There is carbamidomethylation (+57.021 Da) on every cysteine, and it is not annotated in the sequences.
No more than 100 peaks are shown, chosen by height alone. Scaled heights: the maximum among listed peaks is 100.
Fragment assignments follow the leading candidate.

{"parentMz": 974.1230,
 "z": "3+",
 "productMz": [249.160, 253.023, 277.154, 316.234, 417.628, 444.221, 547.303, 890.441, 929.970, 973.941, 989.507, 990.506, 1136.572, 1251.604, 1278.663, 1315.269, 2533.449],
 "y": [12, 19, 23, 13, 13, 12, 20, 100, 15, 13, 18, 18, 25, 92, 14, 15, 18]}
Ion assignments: [(249.160, "a2"), (277.154, "b2"), (547.303, "y5"), (890.441, "y8"), (989.507, "y9"), (990.506, "y9 M+1"), (1136.572, "y10"), (1251.604, "y11")]
Rank 1: YIITTCM(ox)DPWATSIDFVDDLGAIMR (prob. 85%)
Chemical formula: C129H198N30O41S3
Precursor mass error: -0.7 ppm
Order not fixed by the main ion series: Y1-I2, I3-I14, D18-L20, G21-R25

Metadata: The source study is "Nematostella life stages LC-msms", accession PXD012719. The analysed material came from Nematostella vectensis. The protease here was trypsin. Acquired on Q Exactive. Charge deconvolution was applied to those fragments whose charge was readable.